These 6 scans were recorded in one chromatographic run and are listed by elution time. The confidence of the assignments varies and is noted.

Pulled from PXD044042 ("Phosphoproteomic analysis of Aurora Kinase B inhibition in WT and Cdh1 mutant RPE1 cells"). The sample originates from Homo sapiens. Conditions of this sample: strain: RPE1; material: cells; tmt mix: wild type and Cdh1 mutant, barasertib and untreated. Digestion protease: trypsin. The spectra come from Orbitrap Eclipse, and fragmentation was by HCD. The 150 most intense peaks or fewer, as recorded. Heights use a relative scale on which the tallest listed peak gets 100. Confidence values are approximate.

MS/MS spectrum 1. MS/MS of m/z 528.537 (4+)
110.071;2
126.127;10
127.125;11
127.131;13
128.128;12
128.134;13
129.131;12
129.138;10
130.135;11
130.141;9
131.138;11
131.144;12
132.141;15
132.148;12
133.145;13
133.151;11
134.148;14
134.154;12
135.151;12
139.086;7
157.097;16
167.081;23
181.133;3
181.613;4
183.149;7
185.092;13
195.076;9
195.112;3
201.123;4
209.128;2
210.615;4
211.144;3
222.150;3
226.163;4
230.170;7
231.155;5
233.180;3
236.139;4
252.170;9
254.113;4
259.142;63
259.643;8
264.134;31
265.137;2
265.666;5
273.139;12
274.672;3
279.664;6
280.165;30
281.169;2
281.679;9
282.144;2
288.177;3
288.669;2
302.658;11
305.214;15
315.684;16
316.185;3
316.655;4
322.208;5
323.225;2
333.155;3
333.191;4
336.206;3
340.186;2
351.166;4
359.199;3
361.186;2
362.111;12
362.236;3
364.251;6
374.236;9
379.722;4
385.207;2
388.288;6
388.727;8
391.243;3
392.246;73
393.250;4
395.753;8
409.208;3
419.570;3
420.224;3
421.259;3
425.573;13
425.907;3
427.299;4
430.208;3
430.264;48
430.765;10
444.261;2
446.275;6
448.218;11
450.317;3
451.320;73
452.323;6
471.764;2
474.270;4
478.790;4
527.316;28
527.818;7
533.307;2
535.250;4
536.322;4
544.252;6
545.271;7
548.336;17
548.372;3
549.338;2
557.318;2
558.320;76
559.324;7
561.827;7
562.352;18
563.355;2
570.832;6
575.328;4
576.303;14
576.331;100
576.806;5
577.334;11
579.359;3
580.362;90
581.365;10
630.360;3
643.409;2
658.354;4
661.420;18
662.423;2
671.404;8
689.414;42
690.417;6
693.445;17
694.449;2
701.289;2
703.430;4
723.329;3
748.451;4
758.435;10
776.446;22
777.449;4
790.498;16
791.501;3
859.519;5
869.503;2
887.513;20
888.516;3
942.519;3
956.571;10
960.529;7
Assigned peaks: 451.320 = y1 +K[+304.2071], 226.163 = y1²⁺, 580.362 = y2 +E, 693.445 = y3 +L, 790.498 = y4 +P, 395.753 = y4²⁺, 576.303 = y7²⁺ +PPS[+79.9663], 392.246 = b1 +[+304.2071]-S, 576.331 = b3 +PS, 689.414 = b4 +L, 776.446 = b5 +S, 960.529 = b7 +PS, 562.352 = y2-H2O, 281.679 = y2-H2O²⁺, 859.519 = y5-H3PO4, 430.264 = y5-H3PO4²⁺, 956.571 = y6-H3PO4, 478.790 = y6-H3PO4²⁺, 570.832 = y8-H3PO4²⁺, 558.320 = b3-H2O, 671.404 = b4-H2O, 758.435 = b5-H2O, 942.519 = b7-H2O, 364.251 = a1, 548.336 = a3, 661.420 = a4, 748.451 = a5, 157.097 = int PS-CO, 167.081 = int PS-H2O, 183.149 = int PL-CO, 185.092 = int PS, 195.112 = int PP, 201.123 = int SL, 211.144 = int PL, 264.134 = int PSP-H2O, 282.144 = int PSP, 340.186 = int PLE, 362.111 = int PPS[+79.9663], 385.207 = int PSLS, 701.289 = int PPS[+79.9663]PLE, 305.214 = whole tag, 126.127 = reporter ion, 127.125 = reporter ion, 127.131 = reporter ion, 128.128 = reporter ion, 128.134 = reporter ion, 129.131 = reporter ion, 129.138 = reporter ion, 130.135 = reporter ion, 130.141 = reporter ion, 131.138 = reporter ion, 131.144 = reporter ion, 132.141 = reporter ion, 132.148 = reporter ion, 133.145 = reporter ion, 133.151 = reporter ion, 134.148 = reporter ion, 134.154 = reporter ion, 135.151 = reporter ion, 265.137 = int PSP-H2O 13C, 393.250 = b1 13C, 430.765 = y5-H3PO4²⁺ 13C, 452.323 = y1 13C, 549.338 = a3 13C, 559.324 = b3-H2O 13C, 563.355 = y2-H2O 13C, 576.806 = y7²⁺ 13C, 577.334 = b3 13C, 581.365 = y2 13C, 662.423 = a4 13C, 690.417 = b4 13C, 694.449 = y3 13C, 777.449 = b5 13C, 791.501 = y4 13C
Match: [+304.2071]-SPSLSPSPPS[+79.9663]PLEK[+304.2071] - confident, 99%

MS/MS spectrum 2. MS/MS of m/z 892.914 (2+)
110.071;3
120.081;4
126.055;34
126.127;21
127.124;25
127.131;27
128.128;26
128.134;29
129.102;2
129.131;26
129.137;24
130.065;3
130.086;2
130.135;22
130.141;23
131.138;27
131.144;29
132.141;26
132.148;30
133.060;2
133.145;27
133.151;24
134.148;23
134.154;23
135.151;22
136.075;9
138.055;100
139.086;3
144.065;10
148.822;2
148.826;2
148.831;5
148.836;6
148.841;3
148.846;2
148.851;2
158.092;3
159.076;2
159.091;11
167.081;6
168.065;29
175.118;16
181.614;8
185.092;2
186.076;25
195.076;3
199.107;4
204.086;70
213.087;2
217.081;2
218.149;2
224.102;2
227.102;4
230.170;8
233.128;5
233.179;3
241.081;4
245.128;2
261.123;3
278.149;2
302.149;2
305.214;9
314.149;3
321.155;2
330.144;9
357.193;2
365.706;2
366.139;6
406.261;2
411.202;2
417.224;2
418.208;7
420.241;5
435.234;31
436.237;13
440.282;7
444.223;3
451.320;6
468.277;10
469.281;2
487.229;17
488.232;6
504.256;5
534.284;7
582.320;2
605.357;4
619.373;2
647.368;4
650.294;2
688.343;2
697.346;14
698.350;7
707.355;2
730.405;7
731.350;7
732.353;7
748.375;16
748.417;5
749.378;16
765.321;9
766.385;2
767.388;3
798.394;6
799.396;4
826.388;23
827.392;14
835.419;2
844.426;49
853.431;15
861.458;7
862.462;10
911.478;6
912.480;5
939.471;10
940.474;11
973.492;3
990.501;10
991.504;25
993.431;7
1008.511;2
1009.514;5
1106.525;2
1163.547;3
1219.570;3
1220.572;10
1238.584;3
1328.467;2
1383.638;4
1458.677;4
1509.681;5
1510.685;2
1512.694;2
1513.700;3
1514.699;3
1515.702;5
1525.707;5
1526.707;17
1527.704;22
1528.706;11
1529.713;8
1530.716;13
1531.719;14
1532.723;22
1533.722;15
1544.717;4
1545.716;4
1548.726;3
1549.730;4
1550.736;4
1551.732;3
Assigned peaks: 175.118 = y1 +R, 435.234 = y3 +PY, 468.277 = b1 +[+304.2071]-Y, 582.320 = b3 +GG, 697.346 = b4 +D, 826.388 = b5 +E, 939.471 = b6 +I, 158.092 = y1-NH3, 321.155 = y2-NH3, 417.224 = y3-H2O, 418.208 = y3-NH3, 504.256 = y4-H3PO4, 748.375 = y6-H3PO4, 861.458 = y7-H3PO4, 990.501 = y8-H3PO4, 1219.570 = y11-H3PO4, 440.282 = a1, 798.394 = a5, 911.478 = a6, 120.081 = immonium F, 136.075 = immonium Y, 305.214 = whole tag, 126.127 = reporter ion, 127.124 = reporter ion, 127.131 = reporter ion, 128.128 = reporter ion, 128.134 = reporter ion, 129.131 = reporter ion, 129.137 = reporter ion, 130.135 = reporter ion, 130.141 = reporter ion, 131.138 = reporter ion, 131.144 = reporter ion, 132.141 = reporter ion, 132.148 = reporter ion, 133.145 = reporter ion, 133.151 = reporter ion, 134.148 = reporter ion, 134.154 = reporter ion, 135.151 = reporter ion, 436.237 = y3 13C, 469.281 = b1 13C, 698.350 = b4 13C, 799.396 = a5 13C, 827.392 = b5 13C, 912.480 = a6 13C, 940.474 = b6 13C
Match: [+304.2071]-YGGDEIPFS[+79.9663]PYR - confident, 99%

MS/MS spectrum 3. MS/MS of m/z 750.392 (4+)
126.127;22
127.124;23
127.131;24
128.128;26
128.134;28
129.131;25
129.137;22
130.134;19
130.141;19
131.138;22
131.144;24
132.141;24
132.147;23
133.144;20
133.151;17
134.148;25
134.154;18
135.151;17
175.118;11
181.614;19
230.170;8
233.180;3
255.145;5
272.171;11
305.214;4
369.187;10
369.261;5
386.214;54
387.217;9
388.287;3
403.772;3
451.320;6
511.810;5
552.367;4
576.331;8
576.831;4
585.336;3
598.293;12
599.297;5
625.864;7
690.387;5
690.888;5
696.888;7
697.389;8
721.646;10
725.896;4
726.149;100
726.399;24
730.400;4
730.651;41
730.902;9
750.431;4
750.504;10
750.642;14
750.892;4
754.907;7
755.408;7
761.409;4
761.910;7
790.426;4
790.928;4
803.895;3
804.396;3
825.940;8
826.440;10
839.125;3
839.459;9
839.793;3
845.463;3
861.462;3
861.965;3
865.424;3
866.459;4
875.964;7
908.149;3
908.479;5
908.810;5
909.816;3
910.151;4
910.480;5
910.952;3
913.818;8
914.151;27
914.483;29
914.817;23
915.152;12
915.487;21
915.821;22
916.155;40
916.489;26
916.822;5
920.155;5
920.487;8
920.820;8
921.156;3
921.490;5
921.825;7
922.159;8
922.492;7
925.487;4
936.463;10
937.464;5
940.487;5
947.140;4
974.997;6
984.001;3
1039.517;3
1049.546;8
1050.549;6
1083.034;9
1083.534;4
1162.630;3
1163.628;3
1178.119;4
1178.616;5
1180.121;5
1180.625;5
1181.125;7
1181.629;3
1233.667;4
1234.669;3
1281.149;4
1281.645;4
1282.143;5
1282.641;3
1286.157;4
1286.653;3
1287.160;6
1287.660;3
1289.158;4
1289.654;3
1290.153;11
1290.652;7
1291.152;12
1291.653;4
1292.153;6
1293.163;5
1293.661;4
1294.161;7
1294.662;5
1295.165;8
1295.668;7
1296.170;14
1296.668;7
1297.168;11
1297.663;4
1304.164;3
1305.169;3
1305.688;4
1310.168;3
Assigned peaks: 175.118 = y1 +R, 272.171 = y2 +P, 386.214 = y3 +N, 598.293 = y5 +PD, 696.888 = y13²⁺, 761.409 = y14²⁺ +E, 369.261 = b1²⁺ +[+304.2071]-K[+304.2071], 803.895 = b8²⁺, 255.145 = y2-NH3, 369.187 = y3-NH3, 865.424 = y7-NH3, 936.463 = y8-NH3, 1049.546 = y9-NH3, 1162.630 = y10-NH3, 1233.667 = y11-NH3, 866.459 = y16-H2O²⁺, 974.997 = y18-NH3²⁺, 1039.517 = y19-NH3²⁺, 403.772 = b2-H3PO4²⁺, 511.810 = b4-H3PO4²⁺, 576.331 = b5-H3PO4²⁺, 625.864 = b6-H3PO4²⁺, 690.387 = b7-H3PO4²⁺, 754.907 = b8-H3PO4²⁺, 790.426 = b9-H3PO4²⁺, 861.462 = b11-H3PO4²⁺, 725.896 = prec-H3PO4⁴⁺, 305.214 = whole tag, 126.127 = reporter ion, 127.124 = reporter ion, 127.131 = reporter ion, 128.128 = reporter ion, 128.134 = reporter ion, 129.131 = reporter ion, 129.137 = reporter ion, 130.134 = reporter ion, 130.141 = reporter ion, 131.138 = reporter ion, 131.144 = reporter ion, 132.141 = reporter ion, 132.147 = reporter ion, 133.144 = reporter ion, 133.151 = reporter ion, 134.148 = reporter ion, 134.154 = reporter ion, 135.151 = reporter ion, 387.217 = y3 13C, 576.831 = b5-H3PO4²⁺ 13C, 599.297 = y5 13C, 690.888 = b7-H3PO4²⁺ 13C, 697.389 = y13²⁺ 13C, 755.408 = b8-H3PO4²⁺ 13C, 761.910 = y14²⁺ 13C, 790.928 = b9-H3PO4²⁺ 13C, 804.396 = b8²⁺ 13C, 861.965 = b11-H3PO4²⁺ 13C, 937.464 = y8-NH3 13C, 1050.549 = y9-NH3 13C, 1163.628 = y10-NH3 13C, 1234.669 = y11-NH3 13C
Match: [+304.2071]-K[+304.2071]S[+79.9663]ESEVEEAAAIIAQRPDNPR - leaning, 65%; [+304.2071]-K[+304.2071]SES[+79.9663]EVEEAAAIIAQRPDNPR - doubtful, 35%
These differ only in where the modification sits.

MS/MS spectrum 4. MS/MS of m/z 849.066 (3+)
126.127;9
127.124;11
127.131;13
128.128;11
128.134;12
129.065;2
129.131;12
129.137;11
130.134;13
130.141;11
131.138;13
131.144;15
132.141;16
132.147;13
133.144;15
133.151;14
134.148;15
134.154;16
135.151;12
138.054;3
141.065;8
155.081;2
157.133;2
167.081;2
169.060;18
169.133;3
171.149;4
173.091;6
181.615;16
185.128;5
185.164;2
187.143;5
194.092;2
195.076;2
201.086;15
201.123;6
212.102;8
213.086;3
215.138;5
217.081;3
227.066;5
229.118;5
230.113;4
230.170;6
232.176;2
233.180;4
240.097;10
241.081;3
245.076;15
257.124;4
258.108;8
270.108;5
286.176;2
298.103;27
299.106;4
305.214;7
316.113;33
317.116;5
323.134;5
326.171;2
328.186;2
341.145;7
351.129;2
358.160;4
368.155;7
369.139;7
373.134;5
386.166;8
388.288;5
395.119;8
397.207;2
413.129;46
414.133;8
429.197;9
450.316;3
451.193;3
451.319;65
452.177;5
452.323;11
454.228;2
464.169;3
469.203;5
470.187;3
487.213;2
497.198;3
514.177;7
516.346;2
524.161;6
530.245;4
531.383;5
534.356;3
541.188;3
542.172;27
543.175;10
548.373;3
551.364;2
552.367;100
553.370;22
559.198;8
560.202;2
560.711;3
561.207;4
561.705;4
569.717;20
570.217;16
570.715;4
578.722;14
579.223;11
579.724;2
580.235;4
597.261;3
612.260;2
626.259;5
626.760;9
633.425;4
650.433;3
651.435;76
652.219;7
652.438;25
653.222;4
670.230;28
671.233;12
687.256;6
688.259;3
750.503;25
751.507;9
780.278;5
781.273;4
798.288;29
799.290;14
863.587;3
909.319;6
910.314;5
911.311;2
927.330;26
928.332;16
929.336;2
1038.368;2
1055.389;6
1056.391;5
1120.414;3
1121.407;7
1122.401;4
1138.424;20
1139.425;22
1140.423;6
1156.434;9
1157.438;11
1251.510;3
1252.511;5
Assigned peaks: 451.319 = y1 +K[+304.2071], 552.367 = y2 +T, 651.435 = y3 +V, 750.503 = y4 +V, 863.587 = y5 +L, 534.356 = y2-H2O, 633.425 = y3-H2O, 169.060 = b2-H3PO4, 298.103 = b3-H3PO4, 413.129 = b4-H3PO4, 542.172 = b5-H3PO4, 670.230 = b6-H3PO4, 798.288 = b7-H3PO4, 927.330 = b8-H3PO4, 1055.389 = b9-H3PO4, 1156.434 = b10-H3PO4, 157.133 = int IA-CO, 173.091 = int AE-CO, 185.128 = int IA, 187.143 = int TI-CO, 201.086 = int AE, 201.123 = int VT, 212.102 = int QT-H2O, 215.138 = int TI, 217.081 = int ED-CO, 227.066 = int ED-H2O, 229.118 = int DL, 230.113 = int QT, 240.097 = int EQ-H2O, 245.076 = int ED, 257.124 = int QQ, 258.108 = int EQ, 286.176 = int TIA, 316.113 = int AED, 328.186 = int DLV, 358.160 = int EDL, 368.155 = int EQQ-H2O, 373.134 = int DEQ, 386.166 = int EQQ, 429.197 = int IAED, 487.213 = int QEQT, 305.214 = whole tag, 126.127 = reporter ion, 127.124 = reporter ion, 127.131 = reporter ion, 128.128 = reporter ion, 128.134 = reporter ion, 129.131 = reporter ion, 129.137 = reporter ion, 130.134 = reporter ion, 130.141 = reporter ion, 131.138 = reporter ion, 131.144 = reporter ion, 132.141 = reporter ion, 132.147 = reporter ion, 133.144 = reporter ion, 133.151 = reporter ion, 134.148 = reporter ion, 134.154 = reporter ion, 135.151 = reporter ion, 299.106 = b3-H3PO4 13C, 317.116 = int AED 13C, 414.133 = b4-H3PO4 13C, 452.323 = y1 13C, 543.175 = b5-H3PO4 13C, 553.370 = y2 13C, 652.438 = y3 13C, 671.233 = b6-H3PO4 13C, 751.507 = y4 13C, 799.290 = b7-H3PO4 13C, 928.332 = b8-H3PO4 13C, 929.336 = b8-H3PO4 13C2, 1056.391 = b9-H3PO4 13C, 1157.438 = b10-H3PO4 13C
Match: [+42.0106]-S[+79.9663]GEDEQQEQTIAEDLVVTK[+304.2071] - confident, 99%

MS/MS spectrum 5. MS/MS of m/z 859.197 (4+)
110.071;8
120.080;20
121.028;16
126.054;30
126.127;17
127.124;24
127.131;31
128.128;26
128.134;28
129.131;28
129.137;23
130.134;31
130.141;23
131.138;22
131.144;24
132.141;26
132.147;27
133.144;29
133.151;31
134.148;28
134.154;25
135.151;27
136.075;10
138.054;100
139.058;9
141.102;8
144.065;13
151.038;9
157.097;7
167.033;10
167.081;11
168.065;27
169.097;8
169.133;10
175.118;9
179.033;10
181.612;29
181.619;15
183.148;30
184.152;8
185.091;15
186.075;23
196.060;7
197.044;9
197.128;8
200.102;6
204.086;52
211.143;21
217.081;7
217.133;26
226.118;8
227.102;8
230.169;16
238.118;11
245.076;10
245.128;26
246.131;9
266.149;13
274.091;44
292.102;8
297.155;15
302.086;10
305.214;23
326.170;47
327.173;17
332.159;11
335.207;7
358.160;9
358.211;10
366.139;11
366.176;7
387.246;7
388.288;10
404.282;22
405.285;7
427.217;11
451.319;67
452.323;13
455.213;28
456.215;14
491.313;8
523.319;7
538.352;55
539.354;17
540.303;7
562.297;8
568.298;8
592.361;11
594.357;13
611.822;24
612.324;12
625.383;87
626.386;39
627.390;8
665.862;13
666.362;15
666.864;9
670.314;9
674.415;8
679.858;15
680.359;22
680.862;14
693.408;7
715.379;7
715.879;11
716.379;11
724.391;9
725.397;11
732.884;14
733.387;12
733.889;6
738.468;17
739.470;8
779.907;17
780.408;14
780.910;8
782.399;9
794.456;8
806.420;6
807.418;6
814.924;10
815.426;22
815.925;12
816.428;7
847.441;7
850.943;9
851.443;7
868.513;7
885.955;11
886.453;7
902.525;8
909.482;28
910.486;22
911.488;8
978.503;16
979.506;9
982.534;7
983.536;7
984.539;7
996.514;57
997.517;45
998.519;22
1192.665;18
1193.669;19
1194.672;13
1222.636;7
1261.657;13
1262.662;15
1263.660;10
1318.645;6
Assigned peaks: 451.319 = y1 +K[+304.2071], 538.352 = y2 +S, 625.383 = y3 +S, 738.468 = y4 +L, 982.534 = y6 +DE, 1192.665 = y8 +PL, 404.282 = b1 +[+304.2071]-V, 491.313 = b2 +S, 592.361 = b3 +T, 693.408 = b4 +T, 794.456 = b5 +T, 909.482 = b6 +D, 996.514 = b7 +S, 978.503 = b7-H2O, 1261.657 = b10-H3PO4, 297.155 = int PAQ, 326.170 = int PLD, 332.159 = int SPF, 358.160 = int LDE, 358.211 = int PFI, 455.213 = int PLDE, 568.298 = int PLDEL, 120.080 = immonium F, 305.214 = whole tag, 126.127 = reporter ion, 127.124 = reporter ion, 127.131 = reporter ion, 128.128 = reporter ion, 128.134 = reporter ion, 129.131 = reporter ion, 129.137 = reporter ion, 130.134 = reporter ion, 130.141 = reporter ion, 131.138 = reporter ion, 131.144 = reporter ion, 132.141 = reporter ion, 132.147 = reporter ion, 133.144 = reporter ion, 133.151 = reporter ion, 134.148 = reporter ion, 134.154 = reporter ion, 135.151 = reporter ion, 327.173 = int PLD 13C, 405.285 = b1 13C, 452.323 = y1 13C, 456.215 = int PLDE 13C, 539.354 = y2 13C, 626.386 = y3 13C, 627.390 = y3 13C2, 739.470 = y4 13C, 910.486 = b6 13C, 911.488 = b6 13C2, 979.506 = b7-H2O 13C, 983.536 = y6 13C, 984.539 = y6 13C2, 997.517 = b7 13C, 998.519 = b7 13C2, 1193.669 = y8 13C, 1194.672 = y8 13C2, 1262.662 = b10-H3PO4 13C, 1263.660 = b10-H3PO4 13C2
Match: [+304.2071]-VSTTTDSPVS[+79.9663]PAQAASPFIPLDELSSK[+304.2071] - fairly confident, 95%

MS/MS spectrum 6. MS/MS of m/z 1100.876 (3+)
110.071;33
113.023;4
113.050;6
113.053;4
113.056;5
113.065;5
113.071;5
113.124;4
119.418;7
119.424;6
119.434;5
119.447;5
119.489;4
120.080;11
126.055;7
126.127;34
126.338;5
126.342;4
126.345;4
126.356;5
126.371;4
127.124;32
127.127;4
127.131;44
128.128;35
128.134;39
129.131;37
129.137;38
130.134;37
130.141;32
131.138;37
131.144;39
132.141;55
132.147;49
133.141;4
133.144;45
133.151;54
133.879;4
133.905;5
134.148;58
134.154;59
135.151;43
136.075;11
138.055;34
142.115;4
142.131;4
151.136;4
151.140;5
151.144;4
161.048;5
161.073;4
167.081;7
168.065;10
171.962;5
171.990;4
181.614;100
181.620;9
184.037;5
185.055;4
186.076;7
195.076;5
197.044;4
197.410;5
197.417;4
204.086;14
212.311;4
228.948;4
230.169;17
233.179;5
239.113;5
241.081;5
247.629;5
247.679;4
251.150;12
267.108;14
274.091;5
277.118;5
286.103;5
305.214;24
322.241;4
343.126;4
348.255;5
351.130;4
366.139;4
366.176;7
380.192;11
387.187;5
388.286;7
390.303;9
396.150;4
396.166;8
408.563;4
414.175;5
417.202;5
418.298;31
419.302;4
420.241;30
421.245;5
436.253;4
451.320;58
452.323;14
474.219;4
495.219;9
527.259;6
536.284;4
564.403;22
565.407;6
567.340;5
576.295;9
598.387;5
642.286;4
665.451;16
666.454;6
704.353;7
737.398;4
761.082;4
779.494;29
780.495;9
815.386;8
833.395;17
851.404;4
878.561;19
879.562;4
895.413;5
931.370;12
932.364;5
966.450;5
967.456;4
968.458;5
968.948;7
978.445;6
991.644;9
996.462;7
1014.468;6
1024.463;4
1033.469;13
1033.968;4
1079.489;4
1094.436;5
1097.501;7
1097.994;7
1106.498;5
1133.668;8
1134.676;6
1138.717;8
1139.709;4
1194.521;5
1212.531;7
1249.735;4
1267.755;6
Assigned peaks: 451.320 = y1 +K[+304.2071], 564.403 = y2 +L, 665.451 = y3 +T, 779.494 = y4 +N, 878.561 = y5 +V, 991.644 = y6 +L, 1138.717 = y7 +F, 1267.755 = y8 +E, 420.241 = b1 +[+304.2071]-D, 931.370 = b5, 1094.436 = b6 +Y, 1249.735 = y8-H2O, 576.295 = b3-H3PO4, 704.353 = b4-H3PO4, 833.395 = b5-H3PO4, 996.462 = b6-H3PO4, 1097.501 = b7-H3PO4, 1212.531 = b8-H3PO4, 1106.498 = b17-H3PO4²⁺, 366.176 = int DLH, 380.192 = int LHE, 387.187 = int TGID, 396.166 = int HEF-H2O, 414.175 = int HEF, 495.219 = int DLHE, 527.259 = int LHEF, 110.071 = immonium H, 120.080 = immonium F, 136.075 = immonium Y, 305.214 = whole tag, 126.127 = reporter ion, 127.124 = reporter ion, 127.127 = reporter ion, 127.131 = reporter ion, 128.128 = reporter ion, 128.134 = reporter ion, 129.131 = reporter ion, 129.137 = reporter ion, 130.134 = reporter ion, 130.141 = reporter ion, 131.138 = reporter ion, 131.144 = reporter ion, 132.141 = reporter ion, 132.147 = reporter ion, 133.141 = reporter ion, 133.144 = reporter ion, 133.151 = reporter ion, 134.148 = reporter ion, 134.154 = reporter ion, 135.151 = reporter ion, 421.245 = b1 13C, 452.323 = y1 13C, 565.407 = y2 13C, 666.454 = y3 13C, 780.495 = y4 13C, 879.562 = y5 13C
Match: [+304.2071]-DSS[+79.9663]QEYTDSTGIDLHEFLVNTLK[+304.2071] - leaning, 70%; [+304.2071]-DS[+79.9663]SQEYTDSTGIDLHEFLVNTLK[+304.2071] - doubtful, 30%
These differ only in where the modification sits.